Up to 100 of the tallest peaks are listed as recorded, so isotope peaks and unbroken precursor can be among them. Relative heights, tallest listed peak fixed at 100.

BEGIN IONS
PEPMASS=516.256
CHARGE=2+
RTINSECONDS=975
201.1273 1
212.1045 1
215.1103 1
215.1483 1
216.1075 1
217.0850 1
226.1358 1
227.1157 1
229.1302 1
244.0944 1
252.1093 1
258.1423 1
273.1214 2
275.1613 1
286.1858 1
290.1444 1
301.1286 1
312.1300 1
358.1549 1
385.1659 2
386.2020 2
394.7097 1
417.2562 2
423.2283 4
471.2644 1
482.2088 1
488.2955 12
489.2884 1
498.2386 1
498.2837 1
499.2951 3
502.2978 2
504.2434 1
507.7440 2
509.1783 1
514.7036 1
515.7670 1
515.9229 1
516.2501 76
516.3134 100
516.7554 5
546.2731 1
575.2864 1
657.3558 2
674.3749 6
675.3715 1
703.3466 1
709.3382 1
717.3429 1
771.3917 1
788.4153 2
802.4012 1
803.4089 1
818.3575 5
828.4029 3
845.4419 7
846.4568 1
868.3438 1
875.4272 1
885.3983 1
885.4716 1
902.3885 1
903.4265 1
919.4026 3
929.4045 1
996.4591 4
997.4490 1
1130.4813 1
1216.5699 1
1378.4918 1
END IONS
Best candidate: GEGNWANRK [near certain, 99%]
Mods: none
Monoisotopic mass: 1030.4944 Da
Share of listed intensity explained: 17%
Backbone bonds with an ion: 6 of 8
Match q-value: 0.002
Precursor neutral mass: 1030.497 Da
Fragment annotation: 417.2562: y3; 488.2955: y4; 674.3749: y5; 788.4153: y6; 394.7097: y6²⁺; 845.4419: y7; 423.2283: y7²⁺; 244.0944: b3; 885.3983: b8; 286.1858: y2-NH3; 471.2644: y4-NH3; 657.3558: y5-NH3; 771.3917: y6-NH3; 386.2020: y6-NH3²⁺; 828.4029: y7-NH3; 507.7440: prec-NH3²⁺; 301.1286: internal NW; 358.1549: internal GNW

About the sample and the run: Derived from Oncorhynchus mykiss. Sample conditions: material: posterior intestinal mucosa; treatment: Yersinia ruckeri biotype 2 (A7959-11) bath exposure; time: 3 days post exposure; extract: FASP tryptic digest. Digestion protease: trypsin. Analysis was carried out on TripleTOF 5600.